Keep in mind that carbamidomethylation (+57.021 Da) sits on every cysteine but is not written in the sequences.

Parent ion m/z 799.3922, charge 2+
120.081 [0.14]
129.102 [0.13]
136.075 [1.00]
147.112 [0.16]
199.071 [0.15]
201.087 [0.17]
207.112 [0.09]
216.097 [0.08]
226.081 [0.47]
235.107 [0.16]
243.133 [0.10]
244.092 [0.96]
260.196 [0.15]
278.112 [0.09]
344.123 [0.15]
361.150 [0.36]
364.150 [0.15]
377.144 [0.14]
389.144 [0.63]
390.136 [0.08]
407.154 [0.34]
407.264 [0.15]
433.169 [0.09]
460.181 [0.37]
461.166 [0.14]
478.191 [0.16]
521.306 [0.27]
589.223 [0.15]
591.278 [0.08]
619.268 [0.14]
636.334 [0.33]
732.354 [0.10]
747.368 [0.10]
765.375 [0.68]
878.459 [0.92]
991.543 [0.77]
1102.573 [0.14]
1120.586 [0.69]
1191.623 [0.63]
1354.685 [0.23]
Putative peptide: ENYAELLEDNFLK
P(correct): 0.99
Mods: none
Elemental formula: C72H108N16O25
Explained intensity: 90%
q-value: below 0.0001
Species: Canis lupus
Stretches of unproven order: E1-N2
Assignments: y1 at 147.112, y2 at 260.196, y3 at 407.264, y4 at 521.306, y5 at 636.334, y6 at 765.375, y7 at 878.459, y8 at 991.543, y9 at 1120.586, y10 at 1191.623, y11 at 1354.685, b2 at 244.092, b3 at 407.154, b4 at 478.191, y1-H2O at 129.102, y6-H2O at 747.368, y9-H2O at 1102.573, b2-H2O at 226.081, b3-H2O at 389.144, b4-H2O at 460.181, b4-NH3 at 461.166, b5-H2O at 589.223, a2 at 216.097, AE internal at 201.087, YA-CO internal at 207.112, YA internal at 235.107, EL internal at 243.133, NY internal at 278.112, YAE internal at 364.150, DNF internal at 377.144, Imm-F at 120.081, Imm-Y at 136.075

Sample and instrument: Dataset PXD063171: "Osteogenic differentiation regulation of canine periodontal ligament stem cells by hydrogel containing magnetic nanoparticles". Organism of origin: Canis lupus lupus. The digest was prepared with trypsin. Instrument = Q Exactive.